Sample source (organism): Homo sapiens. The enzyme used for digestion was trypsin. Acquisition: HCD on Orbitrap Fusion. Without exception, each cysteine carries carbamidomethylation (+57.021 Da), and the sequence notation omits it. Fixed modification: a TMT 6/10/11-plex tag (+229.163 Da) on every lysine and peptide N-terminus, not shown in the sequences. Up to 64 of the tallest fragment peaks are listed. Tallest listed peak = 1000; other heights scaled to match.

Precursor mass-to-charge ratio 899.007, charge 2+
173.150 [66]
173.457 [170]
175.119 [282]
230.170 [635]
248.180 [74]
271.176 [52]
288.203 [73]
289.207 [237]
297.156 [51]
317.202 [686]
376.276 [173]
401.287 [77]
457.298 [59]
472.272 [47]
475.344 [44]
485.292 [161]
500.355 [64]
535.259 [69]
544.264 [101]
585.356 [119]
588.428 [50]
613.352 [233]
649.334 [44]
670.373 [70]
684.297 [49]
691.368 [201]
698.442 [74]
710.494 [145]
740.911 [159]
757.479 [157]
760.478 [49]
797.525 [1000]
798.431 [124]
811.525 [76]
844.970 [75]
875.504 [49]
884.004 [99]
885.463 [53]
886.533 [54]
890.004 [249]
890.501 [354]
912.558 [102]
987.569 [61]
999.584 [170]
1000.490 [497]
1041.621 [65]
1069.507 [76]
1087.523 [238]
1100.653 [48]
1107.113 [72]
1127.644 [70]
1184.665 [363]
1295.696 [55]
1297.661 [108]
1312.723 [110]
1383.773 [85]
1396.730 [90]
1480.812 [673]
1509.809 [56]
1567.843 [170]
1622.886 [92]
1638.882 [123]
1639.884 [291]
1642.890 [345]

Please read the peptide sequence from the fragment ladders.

For precursor m/z 899.007 and charge 2+: neutral mass 1795.999 Da.

y series, C-terminal end first, starting from the mass of water plus a proton (19.018):
y1 175.119: +156.101 = R
y2 288.203: +113.084 = L/I
y3 401.287: +113.084 = L/I
y4 500.355: +99.068 = V
y6 710.494: +210.139 = tentatively L/I + P, order unknown
y7 797.525: +87.031 = S
y8 912.558: +115.033 = D
y9 999.584: +87.026 = S
y10 1127.644: +128.060 = Q
y11 1184.665: +57.021 = G
y12 1312.723: +128.058 = Q
y13 1383.773: +71.050 = A
y14 1480.812: +97.039 = P
Intact peptide (MH+) less the final y ion: 316.19 = S with the terminal +229.16

b-ion series, N-terminus onward, starting at 1.007 (a proton):
b1 317.202: +316.195 = S with the terminal +229.16
b3 485.292: +168.090 = tentatively A + P, order unknown
b4 613.352: +128.060 = Q
b5 670.373: +57.021 = G
b6 798.431: +128.058 = Q
b7 885.463: +87.032 = S
b8 1000.490: +115.027 = D
b9 1087.523: +87.033 = S
b11 1297.661: +210.138 = tentatively L/I + P, order unknown
b12 1396.730: +99.069 = V
b13 1509.809: +113.079 = L/I
b14 1622.886: +113.077 = L/I
The whole peptide (MH+ - H2O) lies 156.11 above the last b ion, matching R

These singly charged ions give only part of the sequence: SPAQGQSDS{210.138}VLLR. L = Leu or Ile.

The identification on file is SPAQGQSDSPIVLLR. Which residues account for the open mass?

PI weighs 210.137, for the gap of 210.138.
The peptide's calculated mass is 1796.000 Da.

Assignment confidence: very strong
Marked peaks: y1 (175.119) | y2 (288.203) | y3 (401.287) | y4 (500.355) | y6 (710.494) | y7 (797.525) | y8 (912.558) | y9 (999.584) | y10 (1127.644) | y11 (1184.665) | y12 (1312.723) | y13 (1383.773) | y14 (1480.812) | y14 2+ (740.911) | b1 (317.202) | b3 (485.292) | b4 (613.352) | b5 (670.373) | b6 (798.431) | b7 (885.463) | b8 (1000.490) | b9 (1087.523) | b11 (1297.661) | b12 (1396.730) | b13 (1509.809) | b14 (1622.886) | y2-NH3 (271.176) | y12-NH3 (1295.696) | b9-H2O (1069.507) | a1 (289.207) | a3 (457.298) | a4 (585.356) | p-H2O 2+ (890.004) | p-NH3 2+ (890.501) | internal-PAQ (297.156) | tag ion (230.170)